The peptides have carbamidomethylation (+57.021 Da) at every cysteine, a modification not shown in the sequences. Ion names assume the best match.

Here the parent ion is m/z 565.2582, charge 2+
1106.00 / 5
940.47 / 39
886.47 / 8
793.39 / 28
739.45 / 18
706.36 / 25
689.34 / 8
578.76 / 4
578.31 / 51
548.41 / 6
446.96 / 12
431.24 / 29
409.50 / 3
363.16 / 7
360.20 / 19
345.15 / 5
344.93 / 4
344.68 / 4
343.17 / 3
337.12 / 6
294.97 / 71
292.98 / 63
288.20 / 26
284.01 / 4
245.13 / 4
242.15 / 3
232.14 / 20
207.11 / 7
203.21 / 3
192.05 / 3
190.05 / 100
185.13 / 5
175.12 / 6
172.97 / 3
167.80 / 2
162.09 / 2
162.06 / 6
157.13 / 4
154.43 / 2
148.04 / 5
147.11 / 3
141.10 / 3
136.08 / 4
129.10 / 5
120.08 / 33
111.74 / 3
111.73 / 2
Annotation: y1 at 175.12; y2 at 232.14; y3 at 360.20; y4 at 431.24; y5 at 578.31; y6 at 706.36; y7 at 793.39; y8 at 940.47; b1 at 190.05; b2 at 337.12; y3-NH3 at 343.17; y6-NH3 at 689.34; a1 at 162.06; int FSQ-H2O at 345.15; int FSQ at 363.16; imm. F at 120.08
ID: [Acetyl]-M[Oxidation]FSQFAQGR
Conf.: confident, 99%
Runners-up: -
Modified residues: acetylation on the N-terminus and oxidation on M1
Monoisotopic mass: 1128.5022 Da
Bond coverage: 8 of 8
Source protein: Ubiquitin-associated domain-containing protein 2 (UBAC2, Q8NBM4)
Species: Homo sapiens
Measured neutral mass: 1128.502 Da

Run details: The sample derives from Homo sapiens. Fragmentation: HCD.